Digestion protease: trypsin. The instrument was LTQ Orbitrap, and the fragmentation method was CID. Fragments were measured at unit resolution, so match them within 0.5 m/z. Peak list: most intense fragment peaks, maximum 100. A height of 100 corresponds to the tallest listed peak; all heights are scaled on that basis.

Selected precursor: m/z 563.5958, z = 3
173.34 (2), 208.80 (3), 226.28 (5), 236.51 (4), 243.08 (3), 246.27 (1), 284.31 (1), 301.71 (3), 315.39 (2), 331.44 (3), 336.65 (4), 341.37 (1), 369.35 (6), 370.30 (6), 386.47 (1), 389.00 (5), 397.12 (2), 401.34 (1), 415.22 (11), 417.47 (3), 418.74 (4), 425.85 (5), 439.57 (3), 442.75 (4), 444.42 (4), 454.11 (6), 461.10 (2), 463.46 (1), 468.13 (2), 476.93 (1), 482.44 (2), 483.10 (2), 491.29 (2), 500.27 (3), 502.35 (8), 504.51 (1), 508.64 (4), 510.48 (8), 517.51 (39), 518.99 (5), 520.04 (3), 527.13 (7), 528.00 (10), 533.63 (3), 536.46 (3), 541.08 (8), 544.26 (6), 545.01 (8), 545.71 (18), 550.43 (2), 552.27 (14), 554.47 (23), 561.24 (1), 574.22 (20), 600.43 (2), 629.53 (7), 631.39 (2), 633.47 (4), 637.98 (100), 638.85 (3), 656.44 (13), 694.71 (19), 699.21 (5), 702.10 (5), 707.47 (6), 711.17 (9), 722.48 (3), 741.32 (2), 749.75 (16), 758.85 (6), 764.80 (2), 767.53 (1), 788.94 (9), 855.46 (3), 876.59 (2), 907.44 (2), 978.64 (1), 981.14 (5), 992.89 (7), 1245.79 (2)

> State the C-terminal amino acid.
R, that is, arginine.

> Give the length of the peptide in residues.
The peptide is 15 residues long.

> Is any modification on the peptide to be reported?
No, none.

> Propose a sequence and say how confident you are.
GDEIQIEANGDDEKR (confident, 99%)

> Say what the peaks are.
y(11)++ (637.98); y(9)++ (517.51); y(10)++ (574.22); y(12)++ (694.71); y(13)-H2O++ or b(14)-NH3++ (749.75); b(6) (656.44); b(4) (415.22); y(14)+++ (545.01); y(13)++ (758.85); y(7)++ (417.47)

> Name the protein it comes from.
HPr family phosphocarrier protein (FXB42_11030, A0A5D0WL74, Acetobacterium wieringae), residues 58 to 72 (shared; other genes: 1).

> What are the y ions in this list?
y7, y9, y10, y11, y12, y13 and y14.

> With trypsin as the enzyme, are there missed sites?
After K14; 1 in total.